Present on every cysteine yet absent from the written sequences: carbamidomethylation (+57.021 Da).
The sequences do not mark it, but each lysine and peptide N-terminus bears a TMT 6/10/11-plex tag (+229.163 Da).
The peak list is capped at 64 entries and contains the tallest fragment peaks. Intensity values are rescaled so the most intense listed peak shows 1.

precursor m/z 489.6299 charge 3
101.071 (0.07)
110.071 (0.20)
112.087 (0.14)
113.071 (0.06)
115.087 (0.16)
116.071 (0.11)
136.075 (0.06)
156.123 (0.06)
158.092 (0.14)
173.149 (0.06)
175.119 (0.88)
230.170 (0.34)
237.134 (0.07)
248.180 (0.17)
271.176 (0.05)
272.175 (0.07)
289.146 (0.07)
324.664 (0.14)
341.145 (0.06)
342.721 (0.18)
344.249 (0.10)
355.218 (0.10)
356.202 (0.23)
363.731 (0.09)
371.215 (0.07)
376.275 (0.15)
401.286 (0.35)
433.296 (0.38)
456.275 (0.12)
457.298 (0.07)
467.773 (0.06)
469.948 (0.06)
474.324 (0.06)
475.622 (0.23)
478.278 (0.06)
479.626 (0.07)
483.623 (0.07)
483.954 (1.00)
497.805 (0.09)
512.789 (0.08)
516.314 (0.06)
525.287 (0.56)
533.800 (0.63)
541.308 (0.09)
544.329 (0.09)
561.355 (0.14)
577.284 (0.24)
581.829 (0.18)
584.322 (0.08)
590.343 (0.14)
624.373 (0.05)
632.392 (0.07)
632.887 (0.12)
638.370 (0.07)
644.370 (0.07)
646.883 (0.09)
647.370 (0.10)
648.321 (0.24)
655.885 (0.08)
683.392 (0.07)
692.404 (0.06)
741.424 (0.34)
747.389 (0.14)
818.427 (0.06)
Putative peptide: RSPRPQDLIR (0.99)
Calculated mass: 1465.8680 Da | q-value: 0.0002 | Protein match: Signal recognition particle subunit SRP68 (Srp68, Q8BMA6) | Stretches of unproven order: S2-R4
Fragment matches: Imm-Q at 101.071 | Imm-R-NH3 at 112.087 | y1-NH3 at 158.092 | y1 at 175.119 | cleaved tag at 230.170 | y2-NH3 at 271.176 | int PQD at 341.145 | b4-NH3^2 at 355.218 | b4^2 at 363.731 | y6^2 at 371.215 | y3 at 401.286 | b2-NH3 at 456.275 | b6-NH3^2 at 467.773 | p-H2O^3 at 483.623 | p-NH3^3 at 483.954 | y4 at 516.314 | b7-NH3^2 at 525.287 | b7^2 at 533.800 | y9^2 at 541.308 | b8-NH3^2 at 581.829 | b8^2 at 590.343 | b9-NH3^2 at 638.370 | y5 at 644.370 | b9^2 at 646.883 | y6 at 741.424

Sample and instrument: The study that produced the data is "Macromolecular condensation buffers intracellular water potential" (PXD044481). Species: Mus musculus. Sample conditions: material: primary lung fibroblasts; tmt channels: control, hypoosmotic, hyperosmotic, low temperature, high temperature (duplicates) mixed in one run. The sample was digested using trypsin. MS/MS on Q Exactive, fragmentation by HCD.